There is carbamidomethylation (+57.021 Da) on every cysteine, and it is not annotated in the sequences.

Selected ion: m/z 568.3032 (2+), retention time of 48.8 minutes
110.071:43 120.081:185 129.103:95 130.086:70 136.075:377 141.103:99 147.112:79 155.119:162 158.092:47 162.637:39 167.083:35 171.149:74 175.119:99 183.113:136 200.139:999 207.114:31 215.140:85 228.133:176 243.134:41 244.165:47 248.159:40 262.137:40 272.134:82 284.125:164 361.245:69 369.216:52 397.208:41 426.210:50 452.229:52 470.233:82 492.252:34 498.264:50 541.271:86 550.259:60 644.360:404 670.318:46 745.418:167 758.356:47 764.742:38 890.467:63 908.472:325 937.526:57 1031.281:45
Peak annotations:
ion	m/z
y1-H2O	129.103
y1-NH3	130.086
immonium Y	136.075
y1	147.112
a2	200.139
int LT	215.140
b2	228.133
y2	248.159
int PAD	284.125
y3	361.245
int PADL	397.208
b4	492.252
y6	644.360
y7	745.418
y8-H2O	890.467
y8	908.472
Best candidate: NIYTPADLTK (prob. 99%)
Molecular formula: C51H82N12O17
Monoisotopic mass: 1134.5921 Da
Precursor mass error: -0.2 ppm
Explained intensity: 64%
Backbone bonds with an ion: 6 of 9
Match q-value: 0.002
Neutral mass: 1134.592 Da
Specificity: one end was not made by the enzyme
Residues whose order the peaks leave open: N1-I2, P5-D7

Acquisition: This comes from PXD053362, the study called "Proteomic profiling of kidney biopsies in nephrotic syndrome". Organism: Homo sapiens. The protease here was trypsin. Instrument and fragmentation method: Orbitrap Exploris 480, HCD.